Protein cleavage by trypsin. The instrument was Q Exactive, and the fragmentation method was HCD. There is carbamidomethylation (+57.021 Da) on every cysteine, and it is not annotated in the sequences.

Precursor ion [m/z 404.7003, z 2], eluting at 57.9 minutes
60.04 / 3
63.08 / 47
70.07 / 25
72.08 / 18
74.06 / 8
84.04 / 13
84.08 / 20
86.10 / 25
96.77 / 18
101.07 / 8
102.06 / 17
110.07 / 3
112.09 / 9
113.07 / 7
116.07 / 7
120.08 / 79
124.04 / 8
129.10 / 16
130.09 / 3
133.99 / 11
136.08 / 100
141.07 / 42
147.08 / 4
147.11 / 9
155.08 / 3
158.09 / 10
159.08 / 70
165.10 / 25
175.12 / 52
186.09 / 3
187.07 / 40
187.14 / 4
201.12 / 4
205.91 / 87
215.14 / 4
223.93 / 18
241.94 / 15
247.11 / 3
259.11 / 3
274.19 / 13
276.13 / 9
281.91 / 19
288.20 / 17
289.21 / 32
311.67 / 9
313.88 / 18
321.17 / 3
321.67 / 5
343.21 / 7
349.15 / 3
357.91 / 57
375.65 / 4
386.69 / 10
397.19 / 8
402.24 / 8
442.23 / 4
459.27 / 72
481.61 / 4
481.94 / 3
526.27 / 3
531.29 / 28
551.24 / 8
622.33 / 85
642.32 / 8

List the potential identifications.
GEYGQVR
Probability: 95%

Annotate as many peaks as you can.
immonium V	72.08
immonium E-H2O	84.04
immonium Q	101.07
immonium E	102.06
immonium R-NH3	112.09
immonium Y	136.08
y1-NH3	158.09
a2	159.08
y1	175.12
b2	187.07
y2	274.19
y5++	311.67
y3	402.24
y4	459.27
y5	622.33